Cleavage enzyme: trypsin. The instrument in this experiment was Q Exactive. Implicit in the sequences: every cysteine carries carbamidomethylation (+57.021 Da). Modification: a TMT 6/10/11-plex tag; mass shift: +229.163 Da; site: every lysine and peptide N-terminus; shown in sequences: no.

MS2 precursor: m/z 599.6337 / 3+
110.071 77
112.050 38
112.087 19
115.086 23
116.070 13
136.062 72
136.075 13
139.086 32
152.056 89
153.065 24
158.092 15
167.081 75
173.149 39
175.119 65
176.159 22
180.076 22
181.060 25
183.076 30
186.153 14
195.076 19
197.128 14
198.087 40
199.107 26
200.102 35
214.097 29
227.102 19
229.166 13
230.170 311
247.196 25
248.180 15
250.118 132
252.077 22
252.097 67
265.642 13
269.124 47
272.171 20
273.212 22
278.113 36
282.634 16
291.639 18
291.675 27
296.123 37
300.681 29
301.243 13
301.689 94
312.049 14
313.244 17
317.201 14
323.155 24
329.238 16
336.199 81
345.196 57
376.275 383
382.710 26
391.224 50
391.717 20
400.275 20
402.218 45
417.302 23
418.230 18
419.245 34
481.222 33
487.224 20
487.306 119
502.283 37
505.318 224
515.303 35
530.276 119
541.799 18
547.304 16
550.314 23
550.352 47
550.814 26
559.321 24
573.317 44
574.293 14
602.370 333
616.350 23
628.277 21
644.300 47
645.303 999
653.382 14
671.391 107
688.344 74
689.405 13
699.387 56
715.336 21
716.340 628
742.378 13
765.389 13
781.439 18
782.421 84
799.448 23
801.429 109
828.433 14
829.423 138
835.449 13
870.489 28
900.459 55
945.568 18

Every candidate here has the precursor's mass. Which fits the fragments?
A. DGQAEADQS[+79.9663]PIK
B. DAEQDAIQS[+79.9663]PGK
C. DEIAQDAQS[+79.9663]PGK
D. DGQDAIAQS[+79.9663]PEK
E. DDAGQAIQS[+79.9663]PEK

D. Matched ions (b and y): 4 for A, 2 for B, 2 for C, 11 for D and 7 for E.

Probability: 0.99
Fragment ions: b4 (645.303) | b5 (716.340) | y1 (376.275) | y3 (602.370) | tag ion (230.170) | y2 (505.318) | b6 (829.423) | b3 (530.276) | y2-H2O (487.306) | a6 (801.429) | y4-H3PO4 (671.391) | y3²⁺ (301.689) | y4-H3PO4²⁺ (336.199) | a5 (688.344) | b1 (345.196) | b7 (900.459) | b2 (402.218) | a3 (502.283) | int AQ (200.102) | y6-H3PO4 (870.489) | int PE-CO (199.107) | y5-H3PO4 (799.448) | b4-NH3 (628.277) | int PE (227.102) | a1 (317.201)